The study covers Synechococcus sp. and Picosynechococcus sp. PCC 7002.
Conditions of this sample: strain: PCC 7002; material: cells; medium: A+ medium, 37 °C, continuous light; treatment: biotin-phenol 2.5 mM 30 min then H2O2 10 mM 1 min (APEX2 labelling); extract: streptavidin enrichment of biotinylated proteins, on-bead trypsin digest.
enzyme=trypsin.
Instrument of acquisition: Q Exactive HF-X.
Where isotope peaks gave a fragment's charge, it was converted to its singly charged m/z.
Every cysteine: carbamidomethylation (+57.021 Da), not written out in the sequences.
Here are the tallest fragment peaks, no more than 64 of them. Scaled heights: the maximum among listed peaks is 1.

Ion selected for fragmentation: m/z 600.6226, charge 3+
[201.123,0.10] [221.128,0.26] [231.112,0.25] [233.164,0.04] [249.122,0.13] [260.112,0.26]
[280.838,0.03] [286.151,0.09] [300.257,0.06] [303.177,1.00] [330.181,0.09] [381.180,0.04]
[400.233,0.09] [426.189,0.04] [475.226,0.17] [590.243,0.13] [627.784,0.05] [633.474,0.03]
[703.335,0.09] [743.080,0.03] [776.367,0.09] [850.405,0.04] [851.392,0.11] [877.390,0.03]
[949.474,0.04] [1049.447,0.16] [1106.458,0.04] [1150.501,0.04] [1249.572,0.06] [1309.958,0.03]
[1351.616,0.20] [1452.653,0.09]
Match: FTVTPPADVFIDGDQR + a sodium ion in place of a proton (+21.982 Da) (site open), fairly high
Measured neutral mass: 1798.846 Da
Peaks accounted for: 303.177 is y2 +QR, 475.226 is y4 +GD, 590.243 is y5 +D, 703.335 is y6 +I, 850.405 is y7 +F, 949.474 is y8 +V, 627.784 is y11^2 +PAD(+21.98), 1351.616 is y12 +P, 1452.653 is y13 +T, 776.367 is y14^2 +V, 249.122 is b2 +FT, 851.392 is b8, 286.151 is y2-17, 231.112 is b2-18, 330.181 is b3-18, 221.128 is a2, 201.123 is internal TV